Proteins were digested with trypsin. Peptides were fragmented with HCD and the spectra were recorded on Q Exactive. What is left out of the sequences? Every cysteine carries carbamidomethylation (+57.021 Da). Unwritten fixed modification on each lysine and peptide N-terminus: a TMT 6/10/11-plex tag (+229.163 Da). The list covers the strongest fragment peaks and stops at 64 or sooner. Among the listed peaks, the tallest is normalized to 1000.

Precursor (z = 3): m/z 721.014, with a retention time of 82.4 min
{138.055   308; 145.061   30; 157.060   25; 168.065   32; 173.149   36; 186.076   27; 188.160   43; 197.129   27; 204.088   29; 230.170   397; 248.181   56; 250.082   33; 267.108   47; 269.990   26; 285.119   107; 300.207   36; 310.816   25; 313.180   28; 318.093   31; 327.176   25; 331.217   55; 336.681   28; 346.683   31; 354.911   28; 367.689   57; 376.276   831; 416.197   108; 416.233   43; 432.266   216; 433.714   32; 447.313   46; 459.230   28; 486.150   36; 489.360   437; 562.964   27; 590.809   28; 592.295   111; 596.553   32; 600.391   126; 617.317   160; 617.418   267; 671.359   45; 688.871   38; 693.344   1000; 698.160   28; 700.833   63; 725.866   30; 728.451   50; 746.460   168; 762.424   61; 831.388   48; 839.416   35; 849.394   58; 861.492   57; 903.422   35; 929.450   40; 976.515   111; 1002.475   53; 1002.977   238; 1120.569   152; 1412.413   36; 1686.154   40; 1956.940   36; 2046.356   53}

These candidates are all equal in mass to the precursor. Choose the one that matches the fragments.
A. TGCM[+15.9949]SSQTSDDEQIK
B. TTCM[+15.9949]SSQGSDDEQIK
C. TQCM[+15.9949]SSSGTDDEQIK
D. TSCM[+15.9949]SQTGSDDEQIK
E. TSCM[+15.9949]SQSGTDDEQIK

Chosen: B (TTCM[+15.9949]SSQGSDDEQIK).

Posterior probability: 0.90
Assignments:
376.276: y1 +K
489.360: y2 +I
617.418: y3 +Q
746.460: y4 +E
861.492: y5 +D
976.515: y6 +D
1120.569: y8 +GS
331.217: b1 +T
432.266: b2 +T
592.295: b3 +C
600.391: y3-NH3
728.451: y4-H2O
849.394: b6-CH4SO
318.093: internal SDD
230.170: whole tag